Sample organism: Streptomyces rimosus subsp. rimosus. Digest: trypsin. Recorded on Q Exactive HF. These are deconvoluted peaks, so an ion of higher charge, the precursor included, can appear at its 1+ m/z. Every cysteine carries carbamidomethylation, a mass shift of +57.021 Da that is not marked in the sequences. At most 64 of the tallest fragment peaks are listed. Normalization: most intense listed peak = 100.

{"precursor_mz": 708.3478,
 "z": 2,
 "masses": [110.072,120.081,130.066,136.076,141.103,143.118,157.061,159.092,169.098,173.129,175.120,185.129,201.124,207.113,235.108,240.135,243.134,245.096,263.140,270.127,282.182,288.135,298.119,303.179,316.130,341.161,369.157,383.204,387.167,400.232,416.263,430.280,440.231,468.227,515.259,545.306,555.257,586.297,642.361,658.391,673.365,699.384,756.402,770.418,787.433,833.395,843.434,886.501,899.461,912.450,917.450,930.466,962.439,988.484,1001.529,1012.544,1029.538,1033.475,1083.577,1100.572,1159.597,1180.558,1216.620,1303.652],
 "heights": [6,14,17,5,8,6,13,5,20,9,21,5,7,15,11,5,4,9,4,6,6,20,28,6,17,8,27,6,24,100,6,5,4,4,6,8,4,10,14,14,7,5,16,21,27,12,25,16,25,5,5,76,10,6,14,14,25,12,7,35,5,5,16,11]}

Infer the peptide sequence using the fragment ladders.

Neutral precursor mass: 1414.681 Da, from m/z 708.3478 at charge 2+.

The y series is read from the C-terminus and starts from water plus a proton (19.018):
y1 175.120: +156.102 = R
y2 303.179: +128.059 = Q
y3 400.232: +97.053 = P
y4 515.259: +115.027 = D
y5 586.297: +71.038 = A
y6 699.384: +113.087 = L/I
y7 756.402: +57.018 = G
y8 843.434: +87.032 = S
y9 930.466: +87.032 = S
y10 1029.538: +99.072 = V
y11 1100.572: +71.034 = A
Intact peptide (MH+) less the final y ion: 315.12 = a gap (could be E + W, in either order)

Reading from the N-terminal end, the b series starts at a proton (1.007):
b2 316.130: +315.123 = a gap (could be E + W, in either order)
b3 387.167: +71.037 = A

Together the steps give <315.123>AVSSGLADPQR, with each open stretch written as its mass. Mass does not tell L from I, so L stands for either.

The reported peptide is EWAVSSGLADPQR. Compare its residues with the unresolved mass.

315.123 Da is EW, whose residues add up to 315.122.
Total: 1414.684 Da calculated, 1414.681 Da from the precursor.

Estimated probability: 0.99
Matched peaks: 159.09 (W immonium), 175.12 (y1), 185.13 (int. LA), 288.14 (a2), 298.12 (b2-H2O), 303.18 (y2), 316.13 (b2), 369.16 (b3-H2O), 383.20 (y3-NH3), 387.17 (b3), 400.23 (y3), 468.23 (b4-H2O), 515.26 (y4), 555.26 (b5-H2O), 586.30 (y5), 699.38 (y6), 756.40 (y7), 843.43 (y8), 912.45 (y9-H2O), 930.47 (y9), 1029.54 (y10), 1100.57 (y11)